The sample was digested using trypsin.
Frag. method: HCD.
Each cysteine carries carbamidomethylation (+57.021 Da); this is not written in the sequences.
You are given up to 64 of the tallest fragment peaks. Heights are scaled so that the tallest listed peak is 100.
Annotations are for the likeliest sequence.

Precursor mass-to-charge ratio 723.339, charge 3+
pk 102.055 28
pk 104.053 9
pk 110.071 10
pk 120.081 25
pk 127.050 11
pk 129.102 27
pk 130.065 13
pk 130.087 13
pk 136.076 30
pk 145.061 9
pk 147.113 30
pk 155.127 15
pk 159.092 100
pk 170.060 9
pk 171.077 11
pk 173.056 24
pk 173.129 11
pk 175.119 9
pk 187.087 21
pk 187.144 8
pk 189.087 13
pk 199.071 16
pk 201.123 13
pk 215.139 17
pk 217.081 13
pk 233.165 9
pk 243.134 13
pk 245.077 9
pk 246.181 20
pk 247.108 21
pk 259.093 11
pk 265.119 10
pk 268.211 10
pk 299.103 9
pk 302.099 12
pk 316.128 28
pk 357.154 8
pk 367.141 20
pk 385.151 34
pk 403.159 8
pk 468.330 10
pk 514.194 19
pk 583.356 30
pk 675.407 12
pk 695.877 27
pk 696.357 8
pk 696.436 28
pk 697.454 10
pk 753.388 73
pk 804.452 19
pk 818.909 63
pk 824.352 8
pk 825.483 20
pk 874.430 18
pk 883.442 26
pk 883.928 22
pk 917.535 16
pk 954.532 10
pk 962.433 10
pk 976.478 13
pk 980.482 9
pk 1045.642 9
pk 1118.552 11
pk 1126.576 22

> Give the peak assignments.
{"y1 +K": 147.11, "y2 +V": 246.18, "y6": 675.41, "y7 +E": 804.45, "y8 +L": 917.54, "y9 +K": 1045.64, "y12^2 +SEE": 695.88, "y13^2 +N[Deamidated]": 753.39, "y14^2 +M": 818.91, "y15^2 +E": 883.44, "y16^2 +W": 976.48, "b2 +ES": 217.08, "b3 +W": 403.16, "y1-18": 129.10, "y1-17": 130.09, "y15-18^2": 874.43, "b2-18": 199.07, "b3-18": 385.15, "b4-18": 514.19, "a1": 102.06, "a2": 189.09, "TI-28 internal": 187.14, "TI internal": 215.14, "LE internal": 243.13, "EE internal": 259.09, "WE internal": 316.13, "immonium M": 104.05, "immonium W": 159.09}

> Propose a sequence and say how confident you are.
ESWEMN[Deamidated]SEEKLEQSTIVK (prob. 0.99)

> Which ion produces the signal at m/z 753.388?
Peak m/z 753.388 -> y13^2: the last 13 residues (NSEEKLEQSTIVK), charge 2+.